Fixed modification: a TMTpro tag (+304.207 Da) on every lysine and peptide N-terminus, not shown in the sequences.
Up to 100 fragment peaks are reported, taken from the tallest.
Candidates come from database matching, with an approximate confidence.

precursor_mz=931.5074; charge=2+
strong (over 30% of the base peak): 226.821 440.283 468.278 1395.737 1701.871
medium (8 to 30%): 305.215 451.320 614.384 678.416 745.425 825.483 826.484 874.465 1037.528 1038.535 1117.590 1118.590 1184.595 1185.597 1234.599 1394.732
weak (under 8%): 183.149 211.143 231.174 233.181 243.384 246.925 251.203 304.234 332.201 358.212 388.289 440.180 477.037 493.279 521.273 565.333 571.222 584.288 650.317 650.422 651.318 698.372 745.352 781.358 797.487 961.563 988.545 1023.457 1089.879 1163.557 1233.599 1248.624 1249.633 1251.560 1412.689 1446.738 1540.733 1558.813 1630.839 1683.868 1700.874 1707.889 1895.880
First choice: YPIFYEMYK (very high)
Modifications: only the fixed ones; Molecular formula: C79[13C]14H134N12[15N]4O21S; Error: +1.1 ppm; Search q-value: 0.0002; Measured neutral mass: 1861.000 Da; Residues whose order the peaks leave open: none
Peak annotations: 183.149 PI-CO internal | 211.143 PI internal | 305.215 tag ion | 358.212 PIF internal | 440.180 FYE internal | 440.283 a1 | 451.320 y1 | 468.278 b1 | 521.273 PIFY internal | 565.333 b2 | 571.222 FYEM internal | 584.288 y6-NH3++ | 614.384 y2 | 650.317 PIFYE internal | 650.422 a3 | 678.416 b3 | 745.425 y3 | 781.358 PIFYEM internal | 797.487 a4 | 825.483 b4 | 826.484 b4 M+1 | 874.465 y4 | 988.545 b5 | 1037.528 y5 | 1038.535 y5 M+1 | 1117.590 b6 | 1184.595 y6 | 1185.597 y6 M+1 | 1248.624 b7 | 1394.732 y8

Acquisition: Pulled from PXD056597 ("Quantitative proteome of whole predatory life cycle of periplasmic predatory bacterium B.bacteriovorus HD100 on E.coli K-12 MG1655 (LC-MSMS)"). organism=Bdellovibrio bacteriovorus HD100. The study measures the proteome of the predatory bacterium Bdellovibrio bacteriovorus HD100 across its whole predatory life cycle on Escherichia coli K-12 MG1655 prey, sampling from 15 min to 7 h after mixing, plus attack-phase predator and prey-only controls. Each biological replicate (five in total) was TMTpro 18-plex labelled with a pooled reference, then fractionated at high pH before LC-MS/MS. The sample: strain: HD100 and K-12 MG1655; material: cell pellet; genotype: wild type; medium: Ca/HEPES buffer. The peptides result from digestion with trypsin. Acquisition was done on Orbitrap Fusion Lumos.